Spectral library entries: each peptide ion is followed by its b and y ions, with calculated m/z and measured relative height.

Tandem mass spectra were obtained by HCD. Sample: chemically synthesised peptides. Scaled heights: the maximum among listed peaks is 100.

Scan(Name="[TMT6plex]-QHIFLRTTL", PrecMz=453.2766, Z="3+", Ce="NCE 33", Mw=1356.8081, mass=[120.081,132.102,248.147,304.690,358.229,375.729,378.224,490.298,495.288,512.816,603.382,608.372,613.864,750.451,863.535], RelativeIntensity=[6,3,27,8,35,1,3,9,100,1,26,4,2,81,11], ann=["imm F","y1","b2^2","b3^2","b1","y6^2","b4^2","y4","b2","b6^2","y5","b3","b8^2","y6","y7"])

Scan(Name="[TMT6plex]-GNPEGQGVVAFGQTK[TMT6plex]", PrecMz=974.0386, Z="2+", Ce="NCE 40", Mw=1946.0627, mass=[287.192,376.276,401.235,477.323,498.287,605.382,627.330,662.403,684.351,725.399,809.472,812.410,869.431,880.509,968.500,979.577,1067.568,1078.646,1135.667,1138.605,1285.674,1320.747,1342.695,1546.843], RelativeIntensity=[48,46,100,36,13,11,36,39,21,1,27,30,54,31,35,14,18,2,7,10,3,3,1,2], ann=["b1","y1","b2","y2","b3","y3","b4","y4","b5","y12^2","y5","b6","b7","y6","b8","y7","b9","y8","y9","b10","b11","y11","b12","y13"])

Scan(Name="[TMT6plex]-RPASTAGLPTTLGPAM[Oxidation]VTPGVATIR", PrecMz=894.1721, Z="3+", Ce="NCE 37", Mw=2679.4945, mass=[175.119,288.203,357.219,371.724,386.271,389.251,407.243,407.743,435.753,460.288,492.295,540.822,559.356,591.346,614.840,616.378,641.393,641.869,643.350,698.411,713.430,726.922,742.441,775.449,810.967,813.478,814.478,870.500,884.485,913.547,934.519,983.584,1060.582,1061.580,1131.619,1181.684,1228.672,1282.732,1285.693,1395.816,1398.777,1452.837], RelativeIntensity=[19,5,3,1,15,4,3,2,26,9,44,17,4,24,4,10,3,25,3,9,100,21,2,2,8,5,52,30,3,36,1,54,7,5,4,4,7,7,11,6,2,14], ann=["y1","y2","y7^2","b5^2","b1","y3","b6^2","y8^2","b7^2","y4","b8^2","b9^2","y5","b10^2","y12^2","y6","b4","b11^2","y13^2","b12^2","y7","b13^2","b5","b14^2","b15^2","b6","y8","b7","b16^2","y9","y19^2","b8","y10","b20^2","y11","b10","y12","b11","y13","b12","y14","b13"])

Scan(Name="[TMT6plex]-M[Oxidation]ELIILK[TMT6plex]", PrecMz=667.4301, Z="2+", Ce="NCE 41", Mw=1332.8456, mass=[376.276,377.206,489.360,506.248,602.444,619.332,715.528,732.416,828.612,845.500,957.655], RelativeIntensity=[100,9,85,16,72,17,29,12,21,4,17], ann=["y1","b1","y2","b2","y3","b3","y4","b4","y5","b5","y6"])

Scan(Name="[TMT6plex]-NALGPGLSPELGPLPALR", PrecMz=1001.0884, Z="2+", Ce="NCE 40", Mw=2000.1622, mass=[175.119,288.203,344.213,359.240,415.250,456.293,528.334,569.377,585.356,666.430,682.409,723.451,739.430,836.535,852.514,939.546,965.578,1062.631,1149.663,1165.641,1262.747,1278.725,1319.768,1335.747,1416.821,1473.842,1586.927,1657.964], RelativeIntensity=[30,3,80,2,100,23,57,2,39,11,2,19,22,32,18,25,3,38,23,11,8,4,10,9,40,54,20,12], ann=["y1","y2","b1","y3","b2","y4","b3","y5","b4","y6","b5","y7","b6","y8","b7","b8","y9","y10","y11","b10","y12","b11","y13","b12","y14","y15","y16","y17"])

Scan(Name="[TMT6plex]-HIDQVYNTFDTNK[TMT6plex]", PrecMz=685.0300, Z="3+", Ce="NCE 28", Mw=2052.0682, mass=[296.187,298.174,353.700,362.203,367.229,376.276,411.737,427.234,477.758,480.313,490.319,493.269,534.780,550.290,591.366,595.340,600.814,616.311,665.846,674.348,706.393,723.399,731.862,782.386,822.467,853.462,954.509,985.530,1068.552,1099.573,1200.621,1231.616,1347.689], RelativeIntensity=[5,4,2,100,8,31,84,5,4,9,49,22,1,35,65,20,43,2,3,3,87,34,7,2,58,37,15,25,12,10,3,5,1], ann=["y3^2","b3^2","y4^2","b4^2","b1","y1","b5^2","y5^2","y6^2","b2","y2","b6^2","y7^2","b7^2","y3","b3","b8^2","y8^2","y9^2","b9^2","y4","b4","b10^2","b11^2","b5","y5","y6","b6","y7","b7","b8","y8","b9"])

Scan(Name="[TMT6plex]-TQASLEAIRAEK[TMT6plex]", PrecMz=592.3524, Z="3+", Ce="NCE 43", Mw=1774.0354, mass=[253.163,331.218,366.732,376.276,423.274,458.793,459.276,505.318,523.314,530.314,576.355,579.856,600.351,617.346,623.372,635.869,658.890,700.391,722.920,730.430,732.457,859.472,916.578,930.509,1043.593,1045.620,1158.704,1245.736,1316.774], RelativeIntensity=[18,61,11,91,7,60,77,48,5,56,92,7,23,100,15,2,12,10,19,51,8,64,6,34,6,7,6,7,5], ann=["y2^2","b1","y4^2","y1","y5^2","y6^2","b2","y2","y7^2","b3","y3","y8^2","b9^2","b4","y9^2","b10^2","y10^2","b11^2","y11^2","b5","y4","b6","y6","b7","b8","y7","y8","y9","y10"])

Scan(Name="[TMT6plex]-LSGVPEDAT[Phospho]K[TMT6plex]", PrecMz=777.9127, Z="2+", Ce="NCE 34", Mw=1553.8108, mass=[343.254,376.276,430.286,487.308,586.376,683.429,812.472,927.498,998.536], RelativeIntensity=[40,60,25,57,100,3,8,32,5], ann=["b1","y1","b2","b3","b4","b5","b6","b7","b8"])

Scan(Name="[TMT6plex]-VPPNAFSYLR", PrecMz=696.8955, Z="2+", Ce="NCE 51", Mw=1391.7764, mass=[175.119,288.203,329.239,426.291,451.266,538.298,637.387,685.367,708.424,756.404,870.447,967.500,1064.552], RelativeIntensity=[100,13,78,11,9,17,20,10,9,11,15,9,6], ann=["y1","y2","b1","b2","y3","y4","b4","y5","b5","y6","y7","y8","y9"])